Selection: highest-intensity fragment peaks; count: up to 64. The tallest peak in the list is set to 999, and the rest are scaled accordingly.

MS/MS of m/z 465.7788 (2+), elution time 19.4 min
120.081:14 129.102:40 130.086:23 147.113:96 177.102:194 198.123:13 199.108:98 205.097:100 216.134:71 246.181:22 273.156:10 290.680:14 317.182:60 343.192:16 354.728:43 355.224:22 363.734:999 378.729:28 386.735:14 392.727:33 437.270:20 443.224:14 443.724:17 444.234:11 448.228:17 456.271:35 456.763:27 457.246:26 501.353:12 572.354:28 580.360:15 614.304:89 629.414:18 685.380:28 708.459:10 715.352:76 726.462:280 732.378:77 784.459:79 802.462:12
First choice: GFPQRVVK [very strong, 99%]
Chemical formula: C43H71N13O10; Calculated monoisotopic mass: 929.5447 Da; Precursor mass error: -1.8 ppm; Share of listed intensity explained: 69%; Precursor neutral mass: 929.543 Da
Explained peaks:
m/z 120.081: imm F
m/z 129.102: y1-H2O
m/z 130.086: y1-NH3
m/z 147.113: y1
m/z 177.102: a2
m/z 205.097: b2
m/z 246.181: y2
m/z 343.192: b6(2+)
m/z 355.224: y6-NH3(2+)
m/z 363.734: y6(2+)
m/z 392.727: b7(2+)
m/z 437.270: y7(2+)
m/z 501.353: y4
m/z 580.360: internal PQRVV
m/z 629.414: y5
m/z 685.380: b6
m/z 726.462: y6

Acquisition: Conditions of this sample: run type: standard. Fragmented by HCD. The sample consists of synthetic peptides.